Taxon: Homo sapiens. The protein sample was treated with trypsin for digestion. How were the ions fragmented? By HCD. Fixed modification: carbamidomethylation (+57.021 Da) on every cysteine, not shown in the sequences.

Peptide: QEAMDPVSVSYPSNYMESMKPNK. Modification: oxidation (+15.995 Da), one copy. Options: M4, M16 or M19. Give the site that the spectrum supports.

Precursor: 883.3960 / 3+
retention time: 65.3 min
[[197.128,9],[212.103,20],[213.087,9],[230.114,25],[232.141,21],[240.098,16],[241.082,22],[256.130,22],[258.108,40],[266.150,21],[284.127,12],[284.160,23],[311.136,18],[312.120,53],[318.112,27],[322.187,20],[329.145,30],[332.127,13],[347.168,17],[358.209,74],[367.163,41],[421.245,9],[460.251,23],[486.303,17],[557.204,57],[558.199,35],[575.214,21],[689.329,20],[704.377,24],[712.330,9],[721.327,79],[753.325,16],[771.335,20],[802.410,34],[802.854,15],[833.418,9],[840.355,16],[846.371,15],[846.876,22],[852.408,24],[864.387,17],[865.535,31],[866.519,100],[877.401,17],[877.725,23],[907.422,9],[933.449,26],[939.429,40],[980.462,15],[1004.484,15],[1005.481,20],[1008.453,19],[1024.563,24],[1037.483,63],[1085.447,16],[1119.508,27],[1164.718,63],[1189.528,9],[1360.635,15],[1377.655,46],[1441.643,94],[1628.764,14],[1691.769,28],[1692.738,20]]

M16, not M19, is consistent with y(6) at 704.377 and y(7) at 833.418. y(12)²⁺ at 721.327, y(18)²⁺ at 1037.483 and y(12) at 1441.643 can be explained by M16 but not by M4. The site turns out to be M16: QEAMDPVSVSYPSNYM(ox)ESMKPNK.

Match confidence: 99%
Annotated peaks: internal-PV 197.128, internal-PN 212.103, internal-DP 213.087, a(2) 230.114, b(2)-H2O 240.098, b(2)-NH3 241.082, b(2) 258.108, internal-PVS-H2O 266.150, internal-PVS 284.160, b(3)-H2O 311.136, b(3)-NH3 312.120, internal-AMD 318.112, b(3) 329.145, internal-EAM 332.127, y(3) 358.209, y(4) 486.303, b(5)-H2O 557.204, b(5) 575.214, y(12)-CH4SO²⁺ 689.329, y(6) 704.377, y(12)²⁺ 721.327, b(7)-H2O 753.325, b(7) 771.335, y(13)²⁺ 802.854, y(7) 833.418, b(8)-H2O 840.355, y(14)²⁺ 846.371, y(14)²⁺+i 846.876, parent-NH3³⁺ 877.725, y(16)-CH4SO²⁺ 907.422, y(16)²⁺ 939.429, y(8) 980.462, y(18)-CH4SO²⁺ 1005.481, y(18)²⁺ 1037.483, b(11)-H2O 1189.528, y(12)-CH4SO 1377.655, y(12) 1441.643